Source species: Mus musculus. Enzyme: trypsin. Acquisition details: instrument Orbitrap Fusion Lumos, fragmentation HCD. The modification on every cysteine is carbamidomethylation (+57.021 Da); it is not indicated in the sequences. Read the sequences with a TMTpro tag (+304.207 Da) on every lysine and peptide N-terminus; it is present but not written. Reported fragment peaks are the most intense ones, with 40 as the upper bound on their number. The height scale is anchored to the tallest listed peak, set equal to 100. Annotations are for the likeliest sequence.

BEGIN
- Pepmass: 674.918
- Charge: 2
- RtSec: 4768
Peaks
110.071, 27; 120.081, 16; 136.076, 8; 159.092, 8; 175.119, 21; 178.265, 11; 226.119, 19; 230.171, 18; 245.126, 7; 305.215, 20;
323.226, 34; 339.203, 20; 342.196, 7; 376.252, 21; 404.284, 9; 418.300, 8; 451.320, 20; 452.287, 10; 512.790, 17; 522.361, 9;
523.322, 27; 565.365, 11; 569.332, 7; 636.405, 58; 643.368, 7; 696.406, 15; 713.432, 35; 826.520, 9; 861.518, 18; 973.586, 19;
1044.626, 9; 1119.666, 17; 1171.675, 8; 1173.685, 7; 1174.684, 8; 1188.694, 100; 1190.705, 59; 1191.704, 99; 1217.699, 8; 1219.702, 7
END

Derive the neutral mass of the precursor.
First m/z − 1.00728, then × 2: 1347.821 Da.

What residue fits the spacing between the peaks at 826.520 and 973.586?
The gap comes to 147.066. The residue that fits is phenylalanine (F), residue mass 147.068.

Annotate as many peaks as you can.
175.119 y(1) +R, 713.432 y(6), 826.520 y(7) +I, 973.586 y(8) +F, 376.252 b(1) +A, 523.322 b(2) +F, 636.405 b(3) +I, 861.518 b(5) +PQ, 245.126 y(2)-NH3, 696.406 y(6)-NH3, 339.203 internal-IPQ, 452.287 internal-IPQL, 120.081 F immonium, 305.215 tag ion

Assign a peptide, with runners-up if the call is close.
AFIPQLLSR [99%]